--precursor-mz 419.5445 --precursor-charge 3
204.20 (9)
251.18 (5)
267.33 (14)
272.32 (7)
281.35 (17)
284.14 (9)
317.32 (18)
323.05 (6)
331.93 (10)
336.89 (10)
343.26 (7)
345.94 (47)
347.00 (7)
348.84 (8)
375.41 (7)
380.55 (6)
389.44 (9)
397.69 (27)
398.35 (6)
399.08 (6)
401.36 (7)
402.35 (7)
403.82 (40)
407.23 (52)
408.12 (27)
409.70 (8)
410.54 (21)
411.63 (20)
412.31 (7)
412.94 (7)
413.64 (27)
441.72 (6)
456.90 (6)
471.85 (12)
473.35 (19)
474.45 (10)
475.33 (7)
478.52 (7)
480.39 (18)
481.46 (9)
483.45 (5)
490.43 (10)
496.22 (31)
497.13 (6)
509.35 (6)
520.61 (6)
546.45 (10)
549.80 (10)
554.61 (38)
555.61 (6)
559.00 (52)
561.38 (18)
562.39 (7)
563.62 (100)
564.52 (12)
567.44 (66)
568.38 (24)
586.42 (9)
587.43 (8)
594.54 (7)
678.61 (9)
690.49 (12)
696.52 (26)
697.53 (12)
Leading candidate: MKETAESYLGK
ID confidence: confident, 99%
Runners-up: none close
Modified residues: none
Formula: C54H89N13O19S
Monoisotopic mass: 1255.6118 Da
Precursor mass error: -0.1 ppm
Matched intensity: 41%
Bond coverage: 6 of 10
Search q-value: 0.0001
Observed mass: 1255.612 Da
Order not fixed by the main ion series: K2-A5, G10-K11
Fragment matches:
563.62,y10++
567.44,y5
345.94,b6++
696.52,y6
568.38,y5 isotope
473.35,b4-NH3
561.38,b5
317.32,y3
480.39,y4
281.35,b5++
697.53,y6 isotope
690.49,b6
490.43,b4 or y9-H2O++
336.89,b6-H2O++
389.44,b7++
204.20,y2
348.84,y6++
562.39,b5 isotope

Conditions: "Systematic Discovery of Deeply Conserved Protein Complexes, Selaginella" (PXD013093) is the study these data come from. The material is from Selaginella moellendorffii. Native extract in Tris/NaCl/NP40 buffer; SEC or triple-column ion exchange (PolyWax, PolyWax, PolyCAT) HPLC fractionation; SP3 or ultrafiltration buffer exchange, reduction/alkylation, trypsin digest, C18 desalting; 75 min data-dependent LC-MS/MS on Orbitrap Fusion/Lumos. Recorded for this sample: run type: fraction series; material: green tissue; extract: native protein extract, size exclusion chromatography; fraction: SEC fraction 26. For digestion, trypsin was used. Mass spectrometer: Orbitrap Fusion Lumos. Fragments were measured at unit resolution, so match them within 0.5 m/z.